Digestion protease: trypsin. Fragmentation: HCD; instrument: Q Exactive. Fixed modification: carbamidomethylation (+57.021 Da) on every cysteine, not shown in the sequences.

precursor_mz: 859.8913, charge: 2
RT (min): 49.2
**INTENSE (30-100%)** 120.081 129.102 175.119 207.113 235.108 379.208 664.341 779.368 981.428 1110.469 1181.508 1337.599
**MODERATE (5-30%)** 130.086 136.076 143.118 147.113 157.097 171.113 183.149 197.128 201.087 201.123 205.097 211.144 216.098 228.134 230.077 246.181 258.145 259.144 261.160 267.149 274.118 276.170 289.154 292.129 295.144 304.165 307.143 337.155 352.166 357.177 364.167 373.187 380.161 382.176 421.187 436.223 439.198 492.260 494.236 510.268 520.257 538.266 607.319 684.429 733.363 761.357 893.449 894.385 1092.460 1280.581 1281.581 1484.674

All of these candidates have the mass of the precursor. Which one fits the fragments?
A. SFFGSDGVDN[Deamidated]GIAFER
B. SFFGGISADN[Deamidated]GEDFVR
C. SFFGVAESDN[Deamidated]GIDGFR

C, SFFGVAESDN[Deamidated]GIDGFR.

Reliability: 99%
Fragment assignments: 120.08 F immonium | 129.10 int(GV-CO) | 143.12 int(VA-CO) | 157.10 int(GV) | 171.11 int(VA) | 175.12 y1+ | 201.09 int(AE) | 205.10 int(FG) | 207.11 a2+ | 228.13 int(GVA) | 235.11 b2+ | 267.15 int(FF-CO) | 295.14 int(FF) | 304.17 int(FGV) | 352.17 int(FFG) | 357.18 int(GVAE) | 364.17 b3-H2O+ | 379.21 y3+ | 382.18 b3+ | 421.19 b4-H2O+ | 439.20 b4+ | 494.24 y4+ | 510.27 a5+ | 520.26 b5-H2O+ | 538.27 b5+ | 607.32 y5+ | 664.34 y6+ | 761.36 y7-H2O+ | 779.37 y7+ | 981.43 y9+ | 1092.46 y10-H2O+ | 1110.47 y10+ | 1181.51 y11+ | 1280.58 y12+ | 1281.58 y12+ isotope | 1337.60 y13+ | 1484.67 y14+